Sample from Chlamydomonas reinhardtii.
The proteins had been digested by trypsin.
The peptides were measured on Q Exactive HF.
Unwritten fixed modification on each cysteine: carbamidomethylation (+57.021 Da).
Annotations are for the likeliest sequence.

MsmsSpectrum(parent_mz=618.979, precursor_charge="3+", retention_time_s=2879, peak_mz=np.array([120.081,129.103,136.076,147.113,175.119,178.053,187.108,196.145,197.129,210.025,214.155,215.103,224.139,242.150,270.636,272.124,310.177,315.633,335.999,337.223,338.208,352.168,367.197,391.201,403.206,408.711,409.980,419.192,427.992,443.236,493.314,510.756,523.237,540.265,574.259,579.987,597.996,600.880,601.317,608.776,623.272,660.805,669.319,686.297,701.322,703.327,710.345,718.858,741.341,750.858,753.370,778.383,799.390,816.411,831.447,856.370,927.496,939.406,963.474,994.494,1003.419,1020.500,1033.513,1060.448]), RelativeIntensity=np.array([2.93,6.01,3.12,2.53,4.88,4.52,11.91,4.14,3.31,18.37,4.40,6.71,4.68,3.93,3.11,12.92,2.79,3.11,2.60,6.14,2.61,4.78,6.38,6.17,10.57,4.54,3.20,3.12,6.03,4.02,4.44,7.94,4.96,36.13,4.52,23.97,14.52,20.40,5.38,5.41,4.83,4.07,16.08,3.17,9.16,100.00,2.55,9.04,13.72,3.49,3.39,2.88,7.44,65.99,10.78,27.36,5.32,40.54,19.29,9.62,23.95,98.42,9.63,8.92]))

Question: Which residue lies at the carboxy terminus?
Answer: K = lysine.

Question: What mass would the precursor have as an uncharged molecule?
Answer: It is 1853.915 Da, since (m/z − 1.00728) × 3 gives that value.

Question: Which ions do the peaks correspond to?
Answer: y1 +K 147.11 | y2 +Y 310.18 | y3 +G 367.20 | y7 741.34 | y8 +D 856.37 | y11(2+) +NKM(+15.99) 623.27 | y13(2+) +GV 701.32 | y14(2+) +V 750.86 | b2 +QL 242.15 | b11(2+) 601.32 | y1-18 129.10 | y9-64 939.41 | y13-64(2+) 669.32 | y14-64(2+) 718.86 | b2-18 224.14 | b3-18 337.22 | b3-17 338.21 | b5-18 493.31 | a2 214.16 | imm Y 136.08

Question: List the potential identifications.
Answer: QLIVGVNKM(+15.99)DSDTAGYK (99%)

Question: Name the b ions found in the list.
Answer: b2 and b11.